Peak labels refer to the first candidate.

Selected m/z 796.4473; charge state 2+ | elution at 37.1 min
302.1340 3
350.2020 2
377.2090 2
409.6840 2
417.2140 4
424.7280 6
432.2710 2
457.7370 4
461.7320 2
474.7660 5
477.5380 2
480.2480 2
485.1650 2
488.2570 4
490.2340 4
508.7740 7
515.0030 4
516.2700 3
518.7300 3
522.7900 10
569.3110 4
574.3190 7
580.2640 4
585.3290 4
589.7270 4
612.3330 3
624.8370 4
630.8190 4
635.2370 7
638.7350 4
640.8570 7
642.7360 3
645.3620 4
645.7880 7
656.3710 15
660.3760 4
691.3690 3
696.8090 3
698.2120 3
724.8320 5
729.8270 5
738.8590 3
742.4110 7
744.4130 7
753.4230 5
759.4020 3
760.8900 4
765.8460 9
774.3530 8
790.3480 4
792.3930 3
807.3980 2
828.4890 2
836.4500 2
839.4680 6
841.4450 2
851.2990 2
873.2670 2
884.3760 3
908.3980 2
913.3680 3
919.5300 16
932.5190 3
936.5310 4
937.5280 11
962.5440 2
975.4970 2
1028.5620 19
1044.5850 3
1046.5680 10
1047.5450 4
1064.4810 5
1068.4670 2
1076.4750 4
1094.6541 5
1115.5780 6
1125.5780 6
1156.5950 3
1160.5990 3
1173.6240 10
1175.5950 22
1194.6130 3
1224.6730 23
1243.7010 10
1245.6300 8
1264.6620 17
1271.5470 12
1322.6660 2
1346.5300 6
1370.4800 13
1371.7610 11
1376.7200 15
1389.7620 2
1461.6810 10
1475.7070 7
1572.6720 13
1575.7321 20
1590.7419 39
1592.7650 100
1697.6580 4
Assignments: 350.2020 y3, 585.3290 b6, 645.3620 y6, 656.3710 b7, 742.4110 y7, 753.4230 b8, 839.4680 y8, 936.5310 y9, 1044.5850 b11, 1224.6730 b13-H2O, 1371.7610 b14-H2O, 1389.7620 b14
Call: PVPPPPAPPPPPTFAL (prob. 90%)
Calculated mass: 1590.8810 Da; Precursor mass error: -0.6 ppm; Observed mass: 1590.880 Da

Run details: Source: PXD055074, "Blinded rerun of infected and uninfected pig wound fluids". Organism(s): Sus scrofa domesticus. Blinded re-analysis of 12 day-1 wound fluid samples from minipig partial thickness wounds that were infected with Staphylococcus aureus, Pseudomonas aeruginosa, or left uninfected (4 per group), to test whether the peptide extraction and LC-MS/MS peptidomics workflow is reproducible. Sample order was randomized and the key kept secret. Sample conditions: material: wound fluid from dressing; time: 24 hours post infection (day 1); extract: endogenous peptides (30 kDa filtrate). The digestion used trypsin. The mass spectrometer was timsTOF HT.